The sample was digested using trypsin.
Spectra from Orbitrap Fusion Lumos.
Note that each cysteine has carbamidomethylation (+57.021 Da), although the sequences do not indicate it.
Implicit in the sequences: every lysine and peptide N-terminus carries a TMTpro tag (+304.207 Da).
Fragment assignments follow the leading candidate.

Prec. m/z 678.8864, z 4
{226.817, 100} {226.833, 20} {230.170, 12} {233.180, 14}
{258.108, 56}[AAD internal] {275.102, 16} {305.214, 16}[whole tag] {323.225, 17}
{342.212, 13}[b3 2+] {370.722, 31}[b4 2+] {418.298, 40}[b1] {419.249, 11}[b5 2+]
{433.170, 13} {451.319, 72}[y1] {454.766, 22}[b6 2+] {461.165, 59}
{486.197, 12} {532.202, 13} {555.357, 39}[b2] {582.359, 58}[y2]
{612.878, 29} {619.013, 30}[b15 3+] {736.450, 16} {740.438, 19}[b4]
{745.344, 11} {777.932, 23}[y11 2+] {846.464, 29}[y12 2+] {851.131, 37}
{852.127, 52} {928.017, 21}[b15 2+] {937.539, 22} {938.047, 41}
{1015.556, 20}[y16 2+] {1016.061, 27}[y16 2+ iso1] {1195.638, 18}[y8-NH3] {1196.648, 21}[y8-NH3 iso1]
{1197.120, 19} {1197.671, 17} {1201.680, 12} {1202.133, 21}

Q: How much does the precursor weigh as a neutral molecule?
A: The m/z less the proton mass (1.00728), all multiplied by 4, is 2711.516 Da.

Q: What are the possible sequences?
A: LHQGPALHSVRPAADYLMK
Conf.: 0.99

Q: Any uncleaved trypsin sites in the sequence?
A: No site was missed.

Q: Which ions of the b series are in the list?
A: b1, b2, b3, b4, b5, b6 and b15.